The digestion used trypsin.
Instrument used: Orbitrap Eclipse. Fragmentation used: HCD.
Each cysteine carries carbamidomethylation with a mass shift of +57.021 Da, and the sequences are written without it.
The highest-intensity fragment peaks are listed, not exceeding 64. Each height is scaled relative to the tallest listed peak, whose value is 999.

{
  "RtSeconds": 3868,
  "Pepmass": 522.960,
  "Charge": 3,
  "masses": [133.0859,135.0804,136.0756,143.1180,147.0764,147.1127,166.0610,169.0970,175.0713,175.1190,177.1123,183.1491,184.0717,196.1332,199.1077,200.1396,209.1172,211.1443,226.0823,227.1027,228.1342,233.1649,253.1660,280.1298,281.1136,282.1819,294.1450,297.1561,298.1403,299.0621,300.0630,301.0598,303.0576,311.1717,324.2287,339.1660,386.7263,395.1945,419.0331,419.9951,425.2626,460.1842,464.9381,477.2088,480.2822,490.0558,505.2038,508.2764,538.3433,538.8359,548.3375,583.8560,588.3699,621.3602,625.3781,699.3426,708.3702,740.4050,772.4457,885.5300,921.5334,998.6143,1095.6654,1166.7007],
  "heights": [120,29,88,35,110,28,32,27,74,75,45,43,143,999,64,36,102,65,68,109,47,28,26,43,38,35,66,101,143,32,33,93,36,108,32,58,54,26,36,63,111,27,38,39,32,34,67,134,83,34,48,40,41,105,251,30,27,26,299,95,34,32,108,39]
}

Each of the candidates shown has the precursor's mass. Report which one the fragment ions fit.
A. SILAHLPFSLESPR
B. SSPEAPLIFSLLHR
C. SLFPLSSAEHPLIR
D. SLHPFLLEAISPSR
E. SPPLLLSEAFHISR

Answer B: SSPEAPLIFSLLHR. Number of matched b and y ions: 2 for A, 13 for B, 2 for C, 2 for D and 2 for E.

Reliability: very strong, 99%
Interpreted peaks: {"175.1190": "y1", "425.2626": "y3", "538.3433": "y4", "625.3781": "y5", "772.4457": "y6", "386.7263": "y6^2", "885.5300": "y7", "998.6143": "y8", "1095.6654": "y9", "548.3375": "y9^2", "1166.7007": "y10", "583.8560": "y10^2", "464.9381": "y12^3", "175.0713": "b2", "147.0764": "a2", "280.1298": "internal-PEA-H2O", "282.1819": "internal-APL", "298.1403": "internal-PEA", "324.2287": "internal-PLI", "395.1945": "internal-PEAP", "508.2764": "internal-PEAPL", "621.3602": "internal-PEAPLI"}